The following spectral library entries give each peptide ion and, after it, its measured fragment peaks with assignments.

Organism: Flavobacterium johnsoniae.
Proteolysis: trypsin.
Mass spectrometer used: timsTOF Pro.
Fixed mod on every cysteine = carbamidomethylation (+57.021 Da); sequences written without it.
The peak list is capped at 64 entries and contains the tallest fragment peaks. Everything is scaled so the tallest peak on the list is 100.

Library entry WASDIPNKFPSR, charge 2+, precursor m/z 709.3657
230.122	4	?
274.103	4	internal-ASD
326.187	7	?
342.434	1	?
345.152	4	b3+
346.171	4	?
346.195	2	?
359.208	11	y3+
449.168	6	?
450.209	6	?
460.182	4	b4+
471.244	2	?
480.276	5	?
528.242	5	?
545.263	4	?
546.281	2	?
573.262	9	b5+
616.322	5	y11++
691.848	3	?
701.348	2	?
701.858	7	?
845.454	37	y7+
847.486	4	?
958.544	13	y8+
971.548	4	?
1008.491	6	?
1021.512	2	?
1021.542	3	?
1023.497	1	?
1060.384	4	?
1061.488	4	?
1065.449	2	?
1074.555	3	?
1143.582	2	y10-NH3+
1152.595	3	?
1160.599	11	y10+
1205.536	2	?
1221.610	2	?
1231.648	1	y11+
1323.627	2	?
1417.722	100	precursor+
How sure: 0.99

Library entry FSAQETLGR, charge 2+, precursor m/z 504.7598
232.137	7	y2+
258.105	6	?
289.140	3	?
305.159	6	?
327.203	8	?
334.672	8	?
343.689	6	?
378.188	5	?
417.169	6	b4-NH3+
422.712	8	y8-NH3++
430.190	7	internal-AQET
434.206	7	b4+
446.275	13	y4+
455.216	2	?
457.181	4	?
472.241	3	internal-QETL
487.745	7	?
495.758	9	precursor-H2O++
510.287	5	?
510.716	7	?
512.188	4	?
513.242	3	?
546.236	2	?
557.302	7	y5-H2O+
557.601	1	?
569.366	6	?
570.217	4	?
575.314	38	y5+
584.301	6	?
603.332	4	?
613.228	5	?
633.203	3	?
668.339	4	?
675.374	4	?
686.351	27	y6-NH3+
703.373	42	y6+
703.425	4	?
704.303	3	?
739.365	3	?
759.152	1	?
773.455	4	?
774.408	100	y7+
775.482	5	?
776.382	3	?
779.469	3	?
784.397	2	?
819.416	4	?
834.269	5	?
843.430	7	y8-H2O+
844.417	18	y8-NH3+
853.418	5	?
854.362	3	?
861.444	57	y8+
864.445	5	?
872.434	3	?
887.404	1	?
888.489	4	?
940.396	4	?
How sure: 0.99

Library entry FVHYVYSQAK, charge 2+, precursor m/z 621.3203
219.149	6	a2+
263.139	3	internal-YV
265.848	3	?
273.134	4	internal-HY-CO
277.158	3	?
283.116	4	?
301.132	30	internal-HY
354.186	4	?
357.212	4	?
366.195	3	b3-H2O+
367.196	4	?
373.204	4	?
375.177	4	?
384.204	29	b3+
417.198	2	?
429.196	3	?
433.234	3	y4+
449.195	3	?
489.744	3	y8-NH3++
495.222	4	?
500.257	6	?
525.211	4	?
547.266	2	b4+
548.278	2	?
550.267	4	?
564.273	6	?
578.296	4	y5-H2O+
580.274	3	?
596.310	13	y5+
603.809	7	?
604.293	6	?
607.270	4	?
623.292	4	?
646.338	9	b5+
649.306	3	?
651.293	4	?
663.342	4	?
667.316	3	?
695.368	19	y6+
703.349	3	?
713.338	3	?
749.345	3	?
760.339	3	?
804.382	4	?
809.389	3	b6+
810.402	4	?
812.405	4	?
818.451	3	?
821.371	6	?
840.432	3	y7-H2O+
841.406	2	y7-NH3+
849.389	4	?
858.437	17	y7+
859.440	30	?
869.434	3	?
896.422	4	b7+
934.471	2	?
967.485	2	?
995.498	100	y8+
1006.460	3	b8-H2O+
1007.480	2	b8-NH3+
1027.508	3	?
1095.507	3	b9+
1241.636	60	precursor+
How sure: 0.99

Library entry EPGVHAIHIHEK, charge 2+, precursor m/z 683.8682
240.138	2	?
242.147	2	?
254.157	2	?
258.146	2	y2-H2O+
266.111	3	b3-H2O+
267.103	5	?
284.124	3	b3+
294.156	2	internal-GVH
341.210	3	?
348.207	2	?
355.200	3	?
363.213	2	?
376.159	2	?
413.214	5	y3+
443.218	3	?
462.250	2	?
493.272	3	?
493.775	4	?
502.238	3	b5-H2O+
504.256	4	?
517.247	3	?
518.266	2	?
527.303	1	?
537.791	5	?
544.339	3	?
545.308	2	?
547.266	2	?
561.812	4	y10-H2O++
570.810	8	y10++
573.283	3	b6-H2O+
573.322	2	?
576.329	2	?
587.813	3	?
592.290	3	?
601.810	5	b11-H2O++
610.807	2	b11++
611.328	4	?
619.337	8	y11++
620.354	2	?
624.839	2	?
658.372	4	?
665.853	5	?
676.379	3	a7+
685.882	15	?
691.623	1	?
704.377	3	b7+
712.395	2	?
760.177	1	?
762.453	8	?
823.420	4	b8-H2O+
829.474	2	y7-H2O+
838.446	1	?
847.476	10	y7+
849.477	2	?
857.466	2	?
899.511	2	?
936.516	4	b9-H2O+
984.545	4	y8+
985.542	5	?
1038.557	2	?
1140.642	3	y10+
1238.665	9	?
1348.713	100	?
1366.721	43	precursor+
How sure: 0.99

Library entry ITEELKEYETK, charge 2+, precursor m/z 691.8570
261.157	2	?
359.196	1	y3-H2O+
360.148	1	?
360.845	1	?
388.135	2	?
445.224	3	?
455.216	2	b4-H2O+
473.226	4	b4+
505.195	2	?
520.767	3	?
540.267	4	y4+
550.248	2	internal-KEYE
551.200	2	?
565.308	2	?
568.295	4	b5-H2O+
582.309	5	?
584.787	4	y9++
585.292	5	y9++ isotope
585.803	3	?
606.280	1	?
609.792	4	b10-H2O++
614.282	5	?
629.308	2	?
635.310	13	y10++
635.811	16	y10++ isotope
653.319	2	?
669.304	5	y5+
675.346	2	?
682.844	3	precursor-H2O++
683.859	3	?
694.383	2	?
793.381	1	?
797.393	3	?
797.414	1	y6+
910.488	7	y7+
911.142	2	?
912.519	2	?
937.465	2	?
1023.471	1	?
1039.537	1	y8+
1040.533	2	?
1141.537	1	?
1151.549	2	y9-NH3+
1168.571	8	y9+
1270.614	2	?
1382.712	100	precursor+
How sure: 0.99